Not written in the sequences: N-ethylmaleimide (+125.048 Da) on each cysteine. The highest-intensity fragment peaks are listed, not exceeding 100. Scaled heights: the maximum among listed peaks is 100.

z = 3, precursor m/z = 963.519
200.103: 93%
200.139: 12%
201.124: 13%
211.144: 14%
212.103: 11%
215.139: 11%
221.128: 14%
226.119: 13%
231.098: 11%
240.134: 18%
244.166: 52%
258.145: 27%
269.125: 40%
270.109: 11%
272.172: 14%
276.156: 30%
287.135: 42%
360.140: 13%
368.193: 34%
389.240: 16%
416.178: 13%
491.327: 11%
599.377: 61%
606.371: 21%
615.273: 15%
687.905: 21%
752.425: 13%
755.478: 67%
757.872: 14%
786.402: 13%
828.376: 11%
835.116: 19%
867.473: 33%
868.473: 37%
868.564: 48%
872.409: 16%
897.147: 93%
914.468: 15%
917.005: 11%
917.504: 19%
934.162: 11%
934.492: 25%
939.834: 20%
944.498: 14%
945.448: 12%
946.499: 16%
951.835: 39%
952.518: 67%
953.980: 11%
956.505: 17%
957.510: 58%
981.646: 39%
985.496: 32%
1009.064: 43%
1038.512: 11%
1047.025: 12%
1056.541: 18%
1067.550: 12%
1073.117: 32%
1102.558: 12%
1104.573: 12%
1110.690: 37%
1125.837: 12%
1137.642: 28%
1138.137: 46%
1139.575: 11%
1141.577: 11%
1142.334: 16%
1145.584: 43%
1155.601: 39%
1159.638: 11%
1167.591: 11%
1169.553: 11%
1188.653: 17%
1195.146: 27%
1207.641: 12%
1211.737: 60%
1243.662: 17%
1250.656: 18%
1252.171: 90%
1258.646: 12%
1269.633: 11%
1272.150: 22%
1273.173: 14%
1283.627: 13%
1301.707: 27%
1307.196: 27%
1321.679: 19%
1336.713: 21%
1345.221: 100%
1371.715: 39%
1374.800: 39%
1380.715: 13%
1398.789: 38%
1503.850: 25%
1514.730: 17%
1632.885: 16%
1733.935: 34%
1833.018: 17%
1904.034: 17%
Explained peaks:
m/z 276.16: y2+ +EK
m/z 389.24: y3+ +L
m/z 599.38: y5+ +PL
m/z 755.48: y6+ +R
m/z 868.56: y7+ +I
m/z 981.65: y8+ +L
m/z 491.33: y8++
m/z 1110.69: y9+ +E
m/z 1211.74: y10+ +T
m/z 606.37: y10++
m/z 1374.80: y11+ +Y
m/z 687.91: y11++
m/z 1503.85: y12+ +E
m/z 752.43: y12++
m/z 1632.89: y13+ +E
m/z 1733.94: y14+ +T
m/z 867.47: y14++
m/z 1833.02: y15+ +V
m/z 917.01: y15++
m/z 1904.03: y16+ +A
m/z 952.52: y16++
m/z 1009.06: y17++ +I
m/z 1073.12: y18++ +K
m/z 1137.64: y19++ +E
m/z 1195.15: y20++ +D
m/z 1252.17: y21++ +N
m/z 1301.71: y22++ +V
m/z 1345.22: y23++ +S
m/z 897.15: y23+++
m/z 939.83: y24+++ +Q
m/z 200.10: b2+ +AQ
m/z 287.14: b3+ +S
m/z 615.27: b6+ +VND
m/z 872.41: b8+ +EK
m/z 985.50: b9+ +I
m/z 1056.54: b10+ +A
m/z 1155.60: b11+ +V
m/z 1514.73: b14+ +TEE
m/z 757.87: b14++
m/z 1145.58: b20++
m/z 1250.66: b22++ +PL
m/z 1307.20: b23++ +L
m/z 1371.72: b24++ +E
m/z 258.15: y2-H2O+
m/z 1243.66: y21-NH3++
m/z 1336.71: y23-NH3++
m/z 269.13: b3-H2O+
m/z 270.11: b3-NH3+
m/z 368.19: b4-H2O+
m/z 945.45: b17-H2O++
m/z 957.51: precursor-H2O+++
m/z 201.12: VT internal
m/z 211.14: PL internal
m/z 231.10: TE internal
m/z 360.14: TEE internal
m/z 416.18: SVND internal
m/z 917.50: y15++ isotope
m/z 1138.14: y19++ isotope
Call: AQSVNDEKIAVTEEYTELIRPLLEK
Reliability: very likely
PTMs: none
Formula: C127H210N32O44
Theoretical neutral mass: 2887.5179 Da
Intensity explained: 73%
Backbone bonds with an ion: 23 of 24
From protein: Chromosome associated protein G, isoform F (Cap-G, A1Z987)
Location: 559-583
Taxon: Drosophila melanogaster
Residues the ladder does not order: P21-L22

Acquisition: The sample derives from Drosophila melanogaster. Sample details: strain: S2R+; material: cells; genotype: control knockdown (lacZ dsRNA). Peptides were produced with trypsin as the protease. For these measurements the instrument was Q Exactive Plus and fragmentation was done by HCD.